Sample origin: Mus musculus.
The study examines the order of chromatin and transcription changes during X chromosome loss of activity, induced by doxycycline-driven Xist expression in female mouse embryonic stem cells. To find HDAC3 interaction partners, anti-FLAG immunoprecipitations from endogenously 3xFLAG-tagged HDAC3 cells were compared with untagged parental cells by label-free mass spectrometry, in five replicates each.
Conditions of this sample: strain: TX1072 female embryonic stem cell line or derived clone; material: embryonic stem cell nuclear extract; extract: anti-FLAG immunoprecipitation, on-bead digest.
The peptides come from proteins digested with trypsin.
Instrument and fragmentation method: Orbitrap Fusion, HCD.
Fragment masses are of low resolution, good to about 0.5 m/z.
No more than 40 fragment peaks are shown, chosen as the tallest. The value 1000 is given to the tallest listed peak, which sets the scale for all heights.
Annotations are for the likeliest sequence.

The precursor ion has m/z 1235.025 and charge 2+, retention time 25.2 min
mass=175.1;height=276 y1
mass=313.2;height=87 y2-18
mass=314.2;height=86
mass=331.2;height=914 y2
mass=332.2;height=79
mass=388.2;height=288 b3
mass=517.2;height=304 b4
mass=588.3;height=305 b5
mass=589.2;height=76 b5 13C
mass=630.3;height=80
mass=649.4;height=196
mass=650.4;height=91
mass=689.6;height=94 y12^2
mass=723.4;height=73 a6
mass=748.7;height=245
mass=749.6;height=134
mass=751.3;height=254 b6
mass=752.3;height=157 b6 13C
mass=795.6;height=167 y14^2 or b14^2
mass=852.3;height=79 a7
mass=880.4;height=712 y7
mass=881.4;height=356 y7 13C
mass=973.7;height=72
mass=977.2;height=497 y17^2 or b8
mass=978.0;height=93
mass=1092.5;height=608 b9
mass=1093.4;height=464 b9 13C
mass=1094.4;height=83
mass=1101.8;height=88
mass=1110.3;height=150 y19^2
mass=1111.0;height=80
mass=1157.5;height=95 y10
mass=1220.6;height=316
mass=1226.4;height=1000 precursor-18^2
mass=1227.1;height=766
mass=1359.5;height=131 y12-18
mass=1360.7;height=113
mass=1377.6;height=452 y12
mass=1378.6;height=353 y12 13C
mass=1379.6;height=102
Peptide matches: {"SYHEAYEPDYGGGYSPSYDRR": "99%"}
Theoretical neutral mass: 2468.0305 Da | Explained intensity: 75% | Stretches of unproven order: S1-Y2, E7-D9, Y10-G11, G12-Y14, S15-D19